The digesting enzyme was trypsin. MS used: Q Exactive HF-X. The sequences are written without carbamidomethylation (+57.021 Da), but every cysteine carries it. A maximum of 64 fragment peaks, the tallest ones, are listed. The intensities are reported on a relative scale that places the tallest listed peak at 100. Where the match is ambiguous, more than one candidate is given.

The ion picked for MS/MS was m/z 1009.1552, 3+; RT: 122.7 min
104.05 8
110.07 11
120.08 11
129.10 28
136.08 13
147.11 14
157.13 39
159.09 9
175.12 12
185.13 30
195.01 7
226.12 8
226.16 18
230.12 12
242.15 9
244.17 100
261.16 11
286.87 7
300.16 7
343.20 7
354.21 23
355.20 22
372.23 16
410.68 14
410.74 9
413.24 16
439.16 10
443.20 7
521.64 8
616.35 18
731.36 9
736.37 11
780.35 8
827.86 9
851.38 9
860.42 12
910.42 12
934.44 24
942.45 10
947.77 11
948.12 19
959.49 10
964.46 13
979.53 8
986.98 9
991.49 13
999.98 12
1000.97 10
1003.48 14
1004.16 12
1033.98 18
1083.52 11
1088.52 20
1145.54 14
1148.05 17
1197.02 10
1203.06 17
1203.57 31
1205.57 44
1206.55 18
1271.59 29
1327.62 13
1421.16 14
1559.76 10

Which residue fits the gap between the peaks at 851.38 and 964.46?
Gap: 113.08 | Match: leucine or isoleucine (L/I) | Residue mass: 113.08

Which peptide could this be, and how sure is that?
AILDAHDDIIDRNFEEAQVEDMIQPK [almost certain, 99%]

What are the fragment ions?
147.11 [y1 +K] | 244.17 [y2 +P] | 372.23 [y3 +Q] | 616.35 [y5 +MI] | 860.42 [y7 +ED] | 959.49 [y8 +V] | 1145.54 [y19^2+] | 1203.06 [y20^2+ +D] | 1271.59 [y21^2+ +H] | 1421.16 [y24^2+ +LDA] | 185.13 [b2 +AI] | 413.24 [b4 +LD] | 736.37 [b7 +AHD] | 851.38 [b8 +D] | 964.46 [b9 +I] | 934.44 [b16^2+] | 1033.98 [b18^2+ +AQ] | 1083.52 [b19^2+ +V] | 1148.05 [b20^2+ +E] | 1205.57 [b21^2+ +D] | 1327.62 [b23^2+ +MI] | 129.10 [y1-H2O] | 226.16 [y2-H2O] | 354.21 [y3-H2O] | 355.20 [y3-NH3] | 300.16 [y5-NH3^2+] | 942.45 [y8-NH3] | 157.13 [a2] | 1003.48 [prec-NH3^3+] | 226.12 [internal QP] | 242.15 [internal IQ] | 104.05 [imm. M] | 110.07 [imm. H] | 120.08 [imm. F] | 1203.57 [y20^2+ iso1]

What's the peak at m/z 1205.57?
The peak at m/z 1205.57 belongs to b21^2+, i.e. the first 21 residues (AILDAHDDIIDRNFEEAQVED), charge 2+.

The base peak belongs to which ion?
Peak m/z 244.17 -> y2: the last 2 residues (PK), charge 1+.